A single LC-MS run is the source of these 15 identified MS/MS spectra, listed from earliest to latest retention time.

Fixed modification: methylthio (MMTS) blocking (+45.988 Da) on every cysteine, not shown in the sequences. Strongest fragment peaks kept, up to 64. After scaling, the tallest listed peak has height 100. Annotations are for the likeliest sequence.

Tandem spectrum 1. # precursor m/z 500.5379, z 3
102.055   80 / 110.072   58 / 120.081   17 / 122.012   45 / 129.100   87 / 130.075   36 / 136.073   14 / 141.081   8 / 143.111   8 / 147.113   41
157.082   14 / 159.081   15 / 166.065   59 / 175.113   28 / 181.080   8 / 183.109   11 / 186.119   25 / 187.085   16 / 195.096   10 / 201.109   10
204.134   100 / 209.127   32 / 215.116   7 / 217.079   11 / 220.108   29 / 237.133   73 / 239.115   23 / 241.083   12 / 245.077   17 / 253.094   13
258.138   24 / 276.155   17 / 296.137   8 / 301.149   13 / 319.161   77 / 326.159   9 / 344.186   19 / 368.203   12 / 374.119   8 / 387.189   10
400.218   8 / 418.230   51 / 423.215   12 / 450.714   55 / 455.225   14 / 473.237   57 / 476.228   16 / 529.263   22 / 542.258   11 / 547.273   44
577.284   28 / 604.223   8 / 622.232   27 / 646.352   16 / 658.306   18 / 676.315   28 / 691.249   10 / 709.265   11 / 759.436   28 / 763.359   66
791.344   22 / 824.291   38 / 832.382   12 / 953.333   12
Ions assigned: 147.113 y1 +K, 204.134 y2 +G, 319.161 y3 +D, 418.230 y4 +V, 547.273 y5 +E, 676.315 y6 +E, 791.344 y7 +D, 473.237 b5, 622.232 b6 +C, 709.265 b7 +S, 824.291 b8 +D, 953.333 b9 +E, 301.149 y3-H2O, 400.218 y4-H2O, 529.263 y5-H2O, 658.306 y6-H2O, 455.225 b5-H2O, 604.223 b6-H2O, 691.249 b7-H2O, 374.119 internal-DEE, 102.055 Imm-E
Putative peptide: KGTGECSDEEVDGK
Conf.: 0.99
Also possible: nothing close
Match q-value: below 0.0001; Organism: Gallus gallus

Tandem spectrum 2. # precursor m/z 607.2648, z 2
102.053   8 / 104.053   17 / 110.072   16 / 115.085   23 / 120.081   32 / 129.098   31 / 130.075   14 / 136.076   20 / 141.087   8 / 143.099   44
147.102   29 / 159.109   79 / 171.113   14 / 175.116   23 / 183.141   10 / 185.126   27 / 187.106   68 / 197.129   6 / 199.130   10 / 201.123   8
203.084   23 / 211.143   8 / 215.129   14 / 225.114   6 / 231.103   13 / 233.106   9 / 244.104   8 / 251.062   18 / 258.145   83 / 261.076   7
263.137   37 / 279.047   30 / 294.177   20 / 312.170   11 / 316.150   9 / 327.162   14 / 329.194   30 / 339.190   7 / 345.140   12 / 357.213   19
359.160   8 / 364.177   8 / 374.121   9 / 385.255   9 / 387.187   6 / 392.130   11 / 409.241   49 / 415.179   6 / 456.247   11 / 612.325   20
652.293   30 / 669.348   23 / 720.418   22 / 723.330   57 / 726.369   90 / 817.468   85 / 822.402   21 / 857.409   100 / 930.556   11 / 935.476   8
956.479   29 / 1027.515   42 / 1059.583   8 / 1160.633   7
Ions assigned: 652.293 y6, 723.330 y7 +A, 822.402 y8 +V, 935.476 y9 +L, 279.047 b2 +EC, 392.130 b3 +L, 374.121 b3-H2O, 102.053 a1, 120.081 Imm-F
Putative peptide: ECLVAGGEDFK
Conf.: 0.90
Also possible: nothing close
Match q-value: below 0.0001; Organism: Gallus gallus

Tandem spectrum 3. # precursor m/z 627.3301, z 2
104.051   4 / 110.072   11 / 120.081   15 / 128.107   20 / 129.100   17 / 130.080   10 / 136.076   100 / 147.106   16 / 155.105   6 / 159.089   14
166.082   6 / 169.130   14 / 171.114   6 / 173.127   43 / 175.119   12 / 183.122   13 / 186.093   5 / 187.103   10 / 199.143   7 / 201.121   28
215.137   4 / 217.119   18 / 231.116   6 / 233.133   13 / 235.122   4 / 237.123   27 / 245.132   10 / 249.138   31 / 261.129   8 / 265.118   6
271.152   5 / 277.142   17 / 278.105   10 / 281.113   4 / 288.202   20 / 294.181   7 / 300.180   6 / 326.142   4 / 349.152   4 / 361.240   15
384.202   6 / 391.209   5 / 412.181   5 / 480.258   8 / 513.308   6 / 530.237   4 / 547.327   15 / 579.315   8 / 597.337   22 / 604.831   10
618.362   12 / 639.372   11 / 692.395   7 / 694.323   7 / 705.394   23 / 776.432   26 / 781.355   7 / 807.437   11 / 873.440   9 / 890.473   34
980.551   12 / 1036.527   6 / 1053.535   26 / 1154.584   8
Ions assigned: 361.240 y3 +LTK, 547.327 y4 +W, 618.362 y5 +A, 705.394 y6 +S, 776.432 y7 +A, 890.473 y8 +N, 1053.535 y9 +Y, 1154.584 y10 +T, 201.121 b2 +VT, 873.440 y8-NH3, 173.127 a2, 237.123 internal-TY-CO, 265.118 internal-TY, 349.152 internal-YNA, 136.076 Imm-Y, 159.089 Imm-W
Putative peptide: VTYNASAWLTK
Conf.: 0.99
Also possible: nothing close
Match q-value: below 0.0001; Organism: Gallus gallus

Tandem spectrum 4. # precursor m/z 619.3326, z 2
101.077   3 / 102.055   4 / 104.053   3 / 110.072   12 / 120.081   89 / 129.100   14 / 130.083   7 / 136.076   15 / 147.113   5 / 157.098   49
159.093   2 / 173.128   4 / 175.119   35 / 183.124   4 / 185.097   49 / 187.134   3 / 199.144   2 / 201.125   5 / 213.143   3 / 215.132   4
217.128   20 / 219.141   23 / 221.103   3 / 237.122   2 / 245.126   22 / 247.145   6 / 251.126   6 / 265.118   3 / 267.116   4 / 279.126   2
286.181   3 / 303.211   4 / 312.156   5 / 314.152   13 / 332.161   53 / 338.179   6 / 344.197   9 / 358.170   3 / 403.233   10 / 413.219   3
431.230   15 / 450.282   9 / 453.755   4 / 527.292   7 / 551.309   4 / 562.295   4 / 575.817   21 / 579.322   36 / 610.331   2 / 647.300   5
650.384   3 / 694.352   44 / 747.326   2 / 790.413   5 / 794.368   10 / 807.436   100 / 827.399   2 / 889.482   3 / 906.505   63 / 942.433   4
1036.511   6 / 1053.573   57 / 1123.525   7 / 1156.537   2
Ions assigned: 175.119 y1 +R, 303.211 y2 +K, 450.282 y3 +F, 579.322 y4 +E, 694.352 y5 +D, 807.436 y6 +L, 906.505 y7 +V, 453.755 y7 2+, 1053.573 y8 +F, 527.292 y8 2+, 575.817 y9 2+ +P, 332.161 b3 +SPF, 431.230 b4 +V, 562.295 y4-NH3, 790.413 y6-NH3, 889.482 y7-NH3, 314.152 b3-H2O, 413.219 b4-H2O, 157.098 a2, 403.233 a4, 610.331 prec-H2O 2+, 247.145 internal-FV, 344.197 internal-PFV, 102.055 Imm-E, 120.081 Imm-F
Putative peptide: SPFVLDEFKR
Conf.: 0.99
Also possible: nothing close
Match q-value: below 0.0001

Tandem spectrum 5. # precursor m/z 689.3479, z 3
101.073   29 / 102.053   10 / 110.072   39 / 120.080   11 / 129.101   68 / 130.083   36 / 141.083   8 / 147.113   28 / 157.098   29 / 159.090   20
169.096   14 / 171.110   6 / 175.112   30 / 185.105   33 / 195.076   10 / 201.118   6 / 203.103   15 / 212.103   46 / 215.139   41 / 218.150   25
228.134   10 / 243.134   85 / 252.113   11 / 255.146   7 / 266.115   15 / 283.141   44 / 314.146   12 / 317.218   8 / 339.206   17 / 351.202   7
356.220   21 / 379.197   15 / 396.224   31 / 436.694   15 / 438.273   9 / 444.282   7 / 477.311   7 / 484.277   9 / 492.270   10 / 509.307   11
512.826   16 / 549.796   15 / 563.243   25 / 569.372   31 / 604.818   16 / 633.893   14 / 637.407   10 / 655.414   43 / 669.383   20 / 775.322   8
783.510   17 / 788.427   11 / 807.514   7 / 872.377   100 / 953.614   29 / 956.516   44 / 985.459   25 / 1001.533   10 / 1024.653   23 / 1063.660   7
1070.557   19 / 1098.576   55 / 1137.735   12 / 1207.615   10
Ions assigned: 788.427 y7, 956.516 y9 +PA, 1070.557 y10 +N, 1207.615 y11 +H, 203.103 b2 +TT, 110.072 Imm-H, 159.090 Imm-W
Putative peptide: TTEWIDIHNPATNEVVAR
Conf.: 0.90
Also possible: nothing close
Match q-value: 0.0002; Organism: Gallus gallus

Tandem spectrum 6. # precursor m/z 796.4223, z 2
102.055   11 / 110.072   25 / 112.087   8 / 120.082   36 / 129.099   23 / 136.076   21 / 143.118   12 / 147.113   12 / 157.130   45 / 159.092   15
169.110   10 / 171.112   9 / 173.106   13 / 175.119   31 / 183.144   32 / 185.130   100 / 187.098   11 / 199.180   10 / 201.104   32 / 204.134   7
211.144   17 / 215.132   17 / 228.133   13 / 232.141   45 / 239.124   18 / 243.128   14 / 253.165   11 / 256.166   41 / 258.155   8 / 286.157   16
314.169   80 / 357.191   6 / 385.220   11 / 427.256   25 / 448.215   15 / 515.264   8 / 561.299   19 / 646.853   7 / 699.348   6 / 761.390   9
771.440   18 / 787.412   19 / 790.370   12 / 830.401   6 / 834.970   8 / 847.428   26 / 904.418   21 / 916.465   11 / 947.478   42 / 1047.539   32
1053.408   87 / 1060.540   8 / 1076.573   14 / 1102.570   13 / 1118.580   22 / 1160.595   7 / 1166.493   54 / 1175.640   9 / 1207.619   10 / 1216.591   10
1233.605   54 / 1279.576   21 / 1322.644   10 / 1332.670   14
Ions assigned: 175.119 y1 +R, 232.141 y2 +G, 761.390 y7, 947.478 y8 +W, 1060.540 y9 +I, 1207.619 y10 +F, 1322.644 y11 +D, 385.220 b3 +LRD, 253.165 b2-NH3, 515.264 b4-NH3, 787.412 prec-H2O 2+, 112.087 Imm-R-NH3, 120.082 Imm-F, 159.092 Imm-W
Putative peptide: LRDFIWNTLNSGR
Conf.: 0.99
Also possible: nothing close
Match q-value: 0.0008; Organism: Gallus gallus

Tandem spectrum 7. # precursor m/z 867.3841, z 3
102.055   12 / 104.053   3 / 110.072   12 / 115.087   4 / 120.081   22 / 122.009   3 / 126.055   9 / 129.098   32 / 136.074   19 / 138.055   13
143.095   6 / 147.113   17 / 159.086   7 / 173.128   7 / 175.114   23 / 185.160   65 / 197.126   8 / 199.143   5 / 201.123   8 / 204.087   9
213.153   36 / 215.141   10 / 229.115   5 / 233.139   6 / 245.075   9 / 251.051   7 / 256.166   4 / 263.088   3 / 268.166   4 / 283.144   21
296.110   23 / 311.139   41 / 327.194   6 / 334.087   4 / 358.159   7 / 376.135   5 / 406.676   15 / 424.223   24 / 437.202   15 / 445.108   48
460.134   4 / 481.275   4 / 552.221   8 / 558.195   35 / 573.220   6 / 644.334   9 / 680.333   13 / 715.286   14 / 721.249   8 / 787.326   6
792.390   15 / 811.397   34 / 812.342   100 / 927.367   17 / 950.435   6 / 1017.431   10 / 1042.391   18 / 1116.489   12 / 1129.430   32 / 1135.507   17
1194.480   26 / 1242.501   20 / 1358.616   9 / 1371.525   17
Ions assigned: 437.202 y3 +CIR, 552.221 y4 +D, 715.286 y5 +Y, 812.342 y6 +P, 406.676 y6 2+, 927.367 y7 +D, 1042.391 y8 +D, 1129.430 y9 +S, 1242.501 y10 +L, 1371.525 y11 +E, 1194.480 y20 2+, 1116.489 b10, 1358.616 b12 +IE, 185.160 a2, 358.159 internal-LED, 102.055 Imm-E, 136.074 Imm-Y
Putative peptide: VLEDEEGSKEIELSDDPYDCIR
Conf.: 0.90
Also possible: nothing close
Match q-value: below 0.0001; Organism: Gallus gallus

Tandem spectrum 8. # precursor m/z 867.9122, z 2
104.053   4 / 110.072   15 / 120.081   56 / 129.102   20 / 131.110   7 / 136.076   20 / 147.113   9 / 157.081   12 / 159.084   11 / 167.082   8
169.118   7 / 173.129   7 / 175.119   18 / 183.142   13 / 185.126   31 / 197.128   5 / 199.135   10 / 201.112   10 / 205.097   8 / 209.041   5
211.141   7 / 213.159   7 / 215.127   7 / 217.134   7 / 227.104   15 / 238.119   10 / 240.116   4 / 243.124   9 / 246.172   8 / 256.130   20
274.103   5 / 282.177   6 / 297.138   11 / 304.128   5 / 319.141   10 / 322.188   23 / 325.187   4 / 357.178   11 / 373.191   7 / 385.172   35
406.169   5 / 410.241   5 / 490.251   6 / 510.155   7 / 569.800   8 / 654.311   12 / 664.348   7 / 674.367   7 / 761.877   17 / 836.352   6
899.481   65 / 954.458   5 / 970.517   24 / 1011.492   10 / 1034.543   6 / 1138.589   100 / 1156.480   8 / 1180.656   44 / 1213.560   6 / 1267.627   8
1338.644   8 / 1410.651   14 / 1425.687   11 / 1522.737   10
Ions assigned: 147.113 y1 +K, 490.251 y4 +EDV, 674.367 y6 +AL, 899.481 y8 +PQ, 970.517 y9 +A, 1180.656 y11 +PL, 836.352 b8, 129.102 y1-H2O, 209.041 a2, 319.141 internal-FGN, 325.187 internal-NPL, 410.241 internal-LAPQ, 654.311 internal-PQALED, 120.081 Imm-F
Putative peptide: SCFGNPLAPQALEDVK
Conf.: 0.90
Also possible: nothing close
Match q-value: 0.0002; Organism: Gallus gallus

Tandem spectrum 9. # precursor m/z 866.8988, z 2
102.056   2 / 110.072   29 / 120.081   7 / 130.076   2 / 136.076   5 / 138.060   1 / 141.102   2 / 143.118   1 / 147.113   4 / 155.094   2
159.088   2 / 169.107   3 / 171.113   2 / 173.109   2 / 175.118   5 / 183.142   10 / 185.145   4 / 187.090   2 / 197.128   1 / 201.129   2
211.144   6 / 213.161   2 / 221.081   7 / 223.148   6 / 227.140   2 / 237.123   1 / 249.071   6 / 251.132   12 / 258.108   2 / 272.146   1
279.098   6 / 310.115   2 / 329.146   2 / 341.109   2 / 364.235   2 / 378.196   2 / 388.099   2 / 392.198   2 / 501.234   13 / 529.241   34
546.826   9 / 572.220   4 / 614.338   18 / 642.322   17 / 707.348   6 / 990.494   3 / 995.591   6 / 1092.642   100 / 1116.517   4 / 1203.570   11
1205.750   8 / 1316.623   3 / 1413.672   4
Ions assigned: 147.113 y1 +K, 378.196 y4 +SGS, 1116.517 y10, 1203.570 y11 +S, 1316.623 y12 +L, 1413.672 y13 +P, 707.348 y13 2+, 249.071 b2 +CV, 221.081 a2, 102.056 Imm-E, 120.081 Imm-F
Putative peptide: CVAPLSSEDFFLSGSK
Conf.: 0.90
Also possible: nothing close
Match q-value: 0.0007; Organism: Gallus gallus
Probably co-isolated: DYLHLPPEIVPATLR (2+, m/z 867.48): 175.118 y1, 279.098 b2, 529.241 b4, 642.322 b5, 995.591 y9, 1092.642 y10

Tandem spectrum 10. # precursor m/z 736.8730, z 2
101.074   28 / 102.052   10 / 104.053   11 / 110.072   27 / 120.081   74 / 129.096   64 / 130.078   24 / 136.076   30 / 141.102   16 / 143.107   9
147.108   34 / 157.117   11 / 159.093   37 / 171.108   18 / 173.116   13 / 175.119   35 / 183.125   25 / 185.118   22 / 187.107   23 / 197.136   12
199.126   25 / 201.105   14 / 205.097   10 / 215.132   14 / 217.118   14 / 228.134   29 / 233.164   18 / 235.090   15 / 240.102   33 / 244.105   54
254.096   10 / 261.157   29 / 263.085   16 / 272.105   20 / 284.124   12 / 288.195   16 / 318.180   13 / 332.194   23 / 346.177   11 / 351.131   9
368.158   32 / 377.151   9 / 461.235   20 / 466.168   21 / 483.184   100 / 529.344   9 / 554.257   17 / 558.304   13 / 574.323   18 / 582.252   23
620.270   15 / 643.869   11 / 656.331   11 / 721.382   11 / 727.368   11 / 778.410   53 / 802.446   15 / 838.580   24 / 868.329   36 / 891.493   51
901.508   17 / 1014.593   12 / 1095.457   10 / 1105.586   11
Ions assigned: 261.157 y2 +NK, 332.194 y3 +A, 461.235 y4 +E, 574.323 y5 +L, 721.382 y6 +F, 778.410 y7 +G, 891.493 y8 +L, 1105.586 y10 +DV, 240.102 b2 +[Gln->pyro-Glu]-QQ, 368.158 b3 +Q, 483.184 b4 +D, 582.252 b5 +V, 351.131 b3-NH3, 554.257 a5, 318.180 internal-LGF, 120.081 Imm-F
Putative peptide: [Gln->pyro-Glu]-QQQDVLGFLEANK
Conf.: 0.99
Also possible: nothing close
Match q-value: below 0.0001

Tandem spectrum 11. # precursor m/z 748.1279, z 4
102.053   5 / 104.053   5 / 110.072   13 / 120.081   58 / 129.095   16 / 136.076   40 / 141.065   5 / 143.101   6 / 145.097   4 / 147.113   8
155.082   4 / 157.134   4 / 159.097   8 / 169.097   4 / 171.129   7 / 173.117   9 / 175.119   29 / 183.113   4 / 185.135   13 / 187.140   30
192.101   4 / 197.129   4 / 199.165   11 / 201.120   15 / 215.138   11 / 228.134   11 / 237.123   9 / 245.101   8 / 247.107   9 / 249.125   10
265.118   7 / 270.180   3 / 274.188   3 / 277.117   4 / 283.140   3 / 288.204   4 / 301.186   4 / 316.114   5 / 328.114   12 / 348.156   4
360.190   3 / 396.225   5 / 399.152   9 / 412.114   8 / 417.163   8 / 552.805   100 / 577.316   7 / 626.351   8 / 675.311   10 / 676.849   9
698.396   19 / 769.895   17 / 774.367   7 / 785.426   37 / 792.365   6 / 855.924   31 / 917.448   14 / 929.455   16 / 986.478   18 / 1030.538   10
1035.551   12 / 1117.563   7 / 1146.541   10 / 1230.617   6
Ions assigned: 175.119 y1 +R, 698.396 y7, 785.426 y8 +S, 1035.551 y10 +HI, 676.849 y13 2+ +TTD, 769.895 y15 2+ +SV, 855.924 y17 2+ +GD, 929.455 y18 2+ +F, 986.478 y19 2+ +N, 215.138 b2 +TI, 792.365 b7, 1146.541 b21 2+, 1230.617 b23 2+ +PA, 197.129 b2-H2O, 675.311 b6-H2O, 774.367 b7-H2O, 169.097 internal-PA, 228.134 internal-LN, 316.114 internal-EDA, 102.053 Imm-E, 110.072 Imm-H, 120.081 Imm-F, 136.076 Imm-Y
Putative peptide: TIEDAYVLLNFGDSVTTDHISPAGNIAR
Conf.: 0.90
Also possible: nothing close
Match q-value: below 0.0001; Organism: Gallus gallus

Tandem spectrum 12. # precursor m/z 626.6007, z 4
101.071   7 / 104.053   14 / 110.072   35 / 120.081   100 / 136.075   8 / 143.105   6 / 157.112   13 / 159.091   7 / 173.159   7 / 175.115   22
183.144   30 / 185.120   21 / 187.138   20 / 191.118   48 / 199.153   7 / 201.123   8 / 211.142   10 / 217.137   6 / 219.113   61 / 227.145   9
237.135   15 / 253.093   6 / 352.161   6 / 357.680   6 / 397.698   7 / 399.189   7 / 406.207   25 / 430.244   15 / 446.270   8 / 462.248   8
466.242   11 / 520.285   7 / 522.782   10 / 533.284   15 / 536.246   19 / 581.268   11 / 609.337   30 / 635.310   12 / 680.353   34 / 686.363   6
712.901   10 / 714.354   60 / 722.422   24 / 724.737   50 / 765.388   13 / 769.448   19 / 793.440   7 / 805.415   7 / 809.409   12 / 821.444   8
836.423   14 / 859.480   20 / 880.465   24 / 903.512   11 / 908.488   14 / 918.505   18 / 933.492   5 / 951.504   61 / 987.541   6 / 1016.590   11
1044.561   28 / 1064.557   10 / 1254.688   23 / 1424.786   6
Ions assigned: 446.270 y4, 609.337 y5 +Y, 722.422 y6 +I, 859.480 y7 +H, 430.244 y7 2+, 987.541 y8 +Q, 1044.561 y9 +G, 522.782 y9 2+, 1254.688 y11 +PI, 712.901 y13 2+ +GL, 769.448 y14 2+ +L, 724.737 y20 3+, 219.113 b2 +FA, 191.118 a2, 201.123 internal-LS, 237.135 internal-HV, 253.093 internal-DH, 352.161 internal-VDH, 399.189 internal-PSVD, 533.284 internal-PIGQH, 536.246 internal-PSVDH, 101.071 Imm-Q, 110.072 Imm-H, 120.081 Imm-F, 136.075 Imm-Y
Putative peptide: FALPSVDHVLGLPIGQHIYLSAR
Conf.: 0.99
Also possible: nothing close
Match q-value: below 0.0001; Organism: Gallus gallus

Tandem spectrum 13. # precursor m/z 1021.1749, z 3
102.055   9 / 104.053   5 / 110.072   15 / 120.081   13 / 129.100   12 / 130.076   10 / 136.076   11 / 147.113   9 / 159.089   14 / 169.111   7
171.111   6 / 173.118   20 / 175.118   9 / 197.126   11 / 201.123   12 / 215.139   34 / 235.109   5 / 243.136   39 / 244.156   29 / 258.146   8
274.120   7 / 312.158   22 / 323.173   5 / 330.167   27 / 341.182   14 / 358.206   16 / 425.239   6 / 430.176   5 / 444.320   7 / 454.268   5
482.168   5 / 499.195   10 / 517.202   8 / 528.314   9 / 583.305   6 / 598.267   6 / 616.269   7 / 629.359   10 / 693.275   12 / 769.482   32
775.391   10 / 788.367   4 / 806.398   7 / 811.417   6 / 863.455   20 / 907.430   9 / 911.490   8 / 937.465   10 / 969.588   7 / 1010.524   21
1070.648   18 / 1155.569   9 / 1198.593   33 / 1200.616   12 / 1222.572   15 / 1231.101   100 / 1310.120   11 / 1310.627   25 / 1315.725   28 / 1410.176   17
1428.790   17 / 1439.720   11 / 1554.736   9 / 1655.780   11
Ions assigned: 147.113 y1 +K, 358.206 y3 +NP, 528.314 y5 +GL, 629.359 y6 +T, 863.455 y8 +SF, 1010.524 y9 +F, 1198.593 y11 +GM, 1439.720 y13 +QI, 1554.736 y14 +D, 1655.780 y15 +T, 1231.101 y22 2+, 1310.120 y24 2+ +GT, 1410.176 y26 2+ +SL, 243.136 b2 +LE, 330.167 b3 +S, 129.100 y1-H2O, 341.182 y3-NH3, 454.268 y4-NH3, 1222.572 y22-NH3 2+, 312.158 b3-H2O, 425.239 b4-H2O, 583.305 b6-H2O, 215.139 a2, 171.111 internal-LG, 201.123 internal-SL, 235.109 internal-FS, 258.146 internal-SLG, 102.055 Imm-E, 104.053 Imm-M, 110.072 Imm-H, 120.081 Imm-F, 159.089 Imm-W, 1310.627 y24 2+ isotope
Putative peptide: LESLGTPGTWNHITDQIGMFSFTGLNPK
Conf.: 0.99
Also possible: nothing close
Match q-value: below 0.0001; Organism: Gallus gallus

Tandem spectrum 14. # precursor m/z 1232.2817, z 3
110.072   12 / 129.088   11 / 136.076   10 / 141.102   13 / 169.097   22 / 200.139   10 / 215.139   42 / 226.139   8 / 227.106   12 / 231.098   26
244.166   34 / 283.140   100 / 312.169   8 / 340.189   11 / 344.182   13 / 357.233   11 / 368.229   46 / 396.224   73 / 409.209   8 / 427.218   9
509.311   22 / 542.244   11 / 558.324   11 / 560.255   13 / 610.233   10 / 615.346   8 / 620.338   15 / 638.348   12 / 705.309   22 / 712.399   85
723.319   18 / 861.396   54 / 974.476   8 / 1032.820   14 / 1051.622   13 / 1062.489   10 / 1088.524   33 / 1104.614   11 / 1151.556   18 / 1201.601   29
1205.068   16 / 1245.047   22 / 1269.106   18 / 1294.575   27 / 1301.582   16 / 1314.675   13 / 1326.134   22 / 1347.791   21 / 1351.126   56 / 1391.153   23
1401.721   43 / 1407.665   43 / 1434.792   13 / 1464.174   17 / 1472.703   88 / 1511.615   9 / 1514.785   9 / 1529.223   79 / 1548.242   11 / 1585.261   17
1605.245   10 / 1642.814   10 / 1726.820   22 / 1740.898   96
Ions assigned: 244.166 y2 +PK, 1051.622 y9, 1347.791 y12 +PQA, 1434.792 y13 +S, 1391.153 y24 2+, 1472.703 y25 2+ +Y, 1529.223 y26 2+ +I, 1642.814 y28 2+ +NI, 340.189 b3 +EIP, 638.348 b6 +ANI, 1464.174 y25-NH3 2+, 620.338 b6-H2O, 215.139 a2, 283.140 internal-PAN, 396.224 internal-IPAN, 110.072 Imm-H, 136.076 Imm-Y
Putative peptide: EIPANIIYEDEQCLAFHDISPQAPTHFLVIPK
Conf.: 0.90
Also possible: nothing close
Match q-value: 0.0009; Organism: Gallus gallus

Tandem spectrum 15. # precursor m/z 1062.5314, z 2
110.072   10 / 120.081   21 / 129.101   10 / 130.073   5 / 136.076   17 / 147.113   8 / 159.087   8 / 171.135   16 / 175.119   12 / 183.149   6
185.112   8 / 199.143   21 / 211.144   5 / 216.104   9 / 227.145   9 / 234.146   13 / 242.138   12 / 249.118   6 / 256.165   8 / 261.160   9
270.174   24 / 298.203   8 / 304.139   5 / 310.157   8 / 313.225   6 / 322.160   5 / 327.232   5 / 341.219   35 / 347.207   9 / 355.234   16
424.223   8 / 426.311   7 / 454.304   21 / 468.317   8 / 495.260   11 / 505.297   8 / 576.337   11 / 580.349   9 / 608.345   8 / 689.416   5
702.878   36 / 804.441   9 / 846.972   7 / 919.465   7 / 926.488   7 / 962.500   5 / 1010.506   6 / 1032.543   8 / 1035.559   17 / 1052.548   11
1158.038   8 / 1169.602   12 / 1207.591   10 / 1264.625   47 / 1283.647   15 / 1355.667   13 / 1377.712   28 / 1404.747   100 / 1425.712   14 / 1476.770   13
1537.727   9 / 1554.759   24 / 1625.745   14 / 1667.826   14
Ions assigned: 175.119 y1 +R, 1035.559 y10, 1207.591 y12 +GD, 1264.625 y13 +G, 1377.712 y14 +I, 1476.770 y15 +V, 1625.745 y16 +C, 120.081 Imm-F
Putative peptide: GITNLCVIGGDGSLTGANLFR
Conf.: 0.90
Also possible: nothing close
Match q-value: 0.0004
Probably co-isolated: VVAALIEAANHIDDIAGTLSK (2+, m/z 1061.08): 147.113 y1, 199.143 b2, 234.146 y2, 341.219 b4, 454.304 b5, 505.297 y5, 576.337 y6, 689.416 y7, 804.441 y8, 919.465 y9

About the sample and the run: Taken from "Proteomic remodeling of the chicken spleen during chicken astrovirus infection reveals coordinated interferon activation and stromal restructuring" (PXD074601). The sample derives from Gallus gallus. The sample: strain: specific-pathogen-free White Leghorn; material: spleen; time: 4 days post-infection. Protein digestion was performed with trypsin. These spectra were measured on Q Exactive.